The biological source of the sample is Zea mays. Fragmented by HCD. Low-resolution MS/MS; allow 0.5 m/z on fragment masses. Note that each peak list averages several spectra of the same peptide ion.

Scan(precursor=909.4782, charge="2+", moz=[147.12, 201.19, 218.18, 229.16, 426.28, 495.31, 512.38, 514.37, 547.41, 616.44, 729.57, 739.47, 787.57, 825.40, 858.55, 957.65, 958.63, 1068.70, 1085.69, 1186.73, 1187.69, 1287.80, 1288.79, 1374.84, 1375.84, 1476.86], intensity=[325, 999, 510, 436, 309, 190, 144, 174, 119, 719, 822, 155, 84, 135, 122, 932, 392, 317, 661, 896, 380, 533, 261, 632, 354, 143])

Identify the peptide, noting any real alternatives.
DLGGTSTTQEVIDAVIAK
How sure: 99%

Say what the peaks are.
201.19: a2
957.65: y9
1186.73: y11
729.57: y7
616.44: y6
1085.69: y10
1374.84: y13
1287.80: y12
218.18: y2
229.16: b2
958.63: y9 isotope
1187.69: y11 isotope
1375.84: y13 isotope
147.12: y1
1068.70: y10-NH3
426.28: b5-H2O
1288.79: y12 isotope
514.37: b6-NH3

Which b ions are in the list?
b2.

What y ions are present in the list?
y1, y2, y6, y7, y9, y10, y11, y12 and y13.

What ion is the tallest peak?
The ion a2 gives the peak at m/z 201.19; it corresponds to the first 2 residues (DL), charge 1+, minus CO.

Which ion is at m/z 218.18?
The m/z 218.18 peak is y2, meaning the last 2 residues (AK), charge 1+.